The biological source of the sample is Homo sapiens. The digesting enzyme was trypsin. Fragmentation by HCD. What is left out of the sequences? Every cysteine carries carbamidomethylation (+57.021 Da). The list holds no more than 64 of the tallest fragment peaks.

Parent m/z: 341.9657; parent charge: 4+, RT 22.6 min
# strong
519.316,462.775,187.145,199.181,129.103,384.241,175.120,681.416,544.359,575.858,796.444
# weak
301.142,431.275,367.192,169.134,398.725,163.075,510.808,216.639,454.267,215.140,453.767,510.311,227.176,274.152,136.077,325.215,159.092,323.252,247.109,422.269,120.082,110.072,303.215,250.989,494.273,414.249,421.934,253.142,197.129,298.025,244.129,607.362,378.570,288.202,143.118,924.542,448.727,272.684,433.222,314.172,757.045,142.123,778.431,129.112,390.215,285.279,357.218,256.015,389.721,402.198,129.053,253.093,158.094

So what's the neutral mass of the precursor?
1363.834 Da; that is (m/z − 1.00728) times 4.

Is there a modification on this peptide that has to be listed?
No, none to report.

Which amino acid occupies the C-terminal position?
It is arginine (R).

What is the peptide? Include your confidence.
TIIIKDHLQKR
Match confidence: 99%
Other candidates: n/a

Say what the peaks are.
imm H	110.072
y1-NH3	158.094
y1	175.120
a2	187.145
b2-H2O	197.129
int. II-CO	199.181
b2	215.140
int. II	227.176
int. KD	244.129
int. DH	253.093
y4 2+	272.684
y2	303.215
y9 3+	384.241
y6-H2O 2+	389.721
y6-NH3 2+	390.215
y6 2+	398.725
y3-NH3	414.249
y10 3+	421.934
y3	431.275
y7-H2O 2+	453.767
y7-NH3 2+	454.267
y7 2+	462.775
int. IKDH	494.273
y8-H2O 2+	510.311
y8-NH3 2+	510.808
y8 2+	519.316
y4	544.359
y9 2+	575.858
y5	681.416
y6-H2O	778.431
y6	796.444
y7	924.542

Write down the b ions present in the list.
b2.

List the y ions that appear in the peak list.
y1, y2, y3, y4, y5, y6, y7, y8, y9 and y10.